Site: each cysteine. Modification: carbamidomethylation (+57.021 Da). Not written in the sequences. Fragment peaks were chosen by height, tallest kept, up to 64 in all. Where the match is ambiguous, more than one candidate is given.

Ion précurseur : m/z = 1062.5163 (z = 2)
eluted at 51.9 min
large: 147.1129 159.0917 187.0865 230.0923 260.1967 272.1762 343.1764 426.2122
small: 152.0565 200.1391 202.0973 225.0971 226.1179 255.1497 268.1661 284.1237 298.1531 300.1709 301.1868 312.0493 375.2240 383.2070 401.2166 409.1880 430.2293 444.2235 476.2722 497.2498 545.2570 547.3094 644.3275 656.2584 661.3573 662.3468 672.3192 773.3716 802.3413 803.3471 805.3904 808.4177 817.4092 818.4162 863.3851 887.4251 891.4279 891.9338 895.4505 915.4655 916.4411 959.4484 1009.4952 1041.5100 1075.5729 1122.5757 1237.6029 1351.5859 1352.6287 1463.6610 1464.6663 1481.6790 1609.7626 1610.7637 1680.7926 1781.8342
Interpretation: (carb)-WITAKEDDLNSFNATDLK
Est. probability: 0.99
Modifications: carbamylation on the N-terminus; Theoretical neutral mass: 2123.0171 Da; Error: +0.4 ppm; Matched intensity: 71%; Bonds covered: 17 of 17; From protein: Leukotriene A-4 hydrolase (LTA4H, P09960); Position in protein: 476-493; Residues the ladder does not order: none
Annotation:
b1: 230.09
y2: 260.20
b3-H2O: 426.21
b2: 343.18
y1: 147.11
immonium W: 159.09
y4: 476.27
y6: 661.36
y8: 895.45
y13: 1481.68
y12: 1352.63
y3: 375.22
y5: 547.31
b4-H2O: 497.25
y14 isotope: 1610.76
int AK: 200.14
y7: 808.42
y9: 1009.50
y14: 1609.76
b3: 444.22
y10: 1122.58
int TAK: 301.19
y11: 1237.60
a1: 202.10
y16: 1781.83
y15: 1680.79
y13-NH3: 1464.67
b7: 887.43
b12: 1463.66
y16++ isotope: 891.93
y14++: 805.39
y16++: 891.43
int TAKE: 430.23
y6-NH3: 644.33

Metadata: This sample is of Homo sapiens origin. Recorded for this sample: material: lung tissue; clinical group: lung squamous cell carcinoma tumor; method: label-free LC-MS/MS, Q Exactive, basic reversed-phase fractionation; fraction: bRPLC fraction 05. Enzyme: trypsin. Tandem mass spectra were obtained by HCD.